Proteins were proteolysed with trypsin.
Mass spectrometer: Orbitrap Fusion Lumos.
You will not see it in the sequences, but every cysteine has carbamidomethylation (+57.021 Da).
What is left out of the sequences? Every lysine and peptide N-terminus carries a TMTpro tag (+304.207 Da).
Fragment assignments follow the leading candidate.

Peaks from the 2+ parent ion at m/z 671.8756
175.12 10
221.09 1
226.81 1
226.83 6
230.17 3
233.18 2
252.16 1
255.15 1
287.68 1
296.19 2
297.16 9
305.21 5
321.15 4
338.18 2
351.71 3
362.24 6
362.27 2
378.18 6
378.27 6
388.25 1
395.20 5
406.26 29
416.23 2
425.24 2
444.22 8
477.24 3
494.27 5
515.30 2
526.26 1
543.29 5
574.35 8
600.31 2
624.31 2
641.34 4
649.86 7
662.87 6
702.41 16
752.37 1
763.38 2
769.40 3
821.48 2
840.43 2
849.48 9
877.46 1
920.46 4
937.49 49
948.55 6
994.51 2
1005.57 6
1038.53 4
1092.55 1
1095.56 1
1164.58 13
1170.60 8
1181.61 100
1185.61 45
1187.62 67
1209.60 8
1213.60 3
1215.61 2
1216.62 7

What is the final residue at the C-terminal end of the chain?
R, arginine.

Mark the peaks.
175.12 → y1
338.18 → y2
395.20 → y3
494.27 → y4
641.34 → y5
769.40 → y6
840.43 → y7
937.49 → y8
406.26 → b1
574.35 → b3
702.41 → b4
849.48 → b5
948.55 → b6
1005.57 → b7
321.15 → y2-NH3
378.18 → y3-NH3
477.24 → y4-NH3
624.31 → y5-NH3
752.37 → y6-NH3
920.46 → y8-NH3
378.27 → a1
821.48 → a5
662.87 → p-H2O(2+)
297.16 → int. PAQ
444.22 → int. PAQF
543.29 → int. PAQFV
600.31 → int. PAQFVG
305.21 → cleaved tag

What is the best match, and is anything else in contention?
  TPAQFVGYR (secure)

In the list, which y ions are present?
y1, y2, y3, y4, y5, y6, y7 and y8.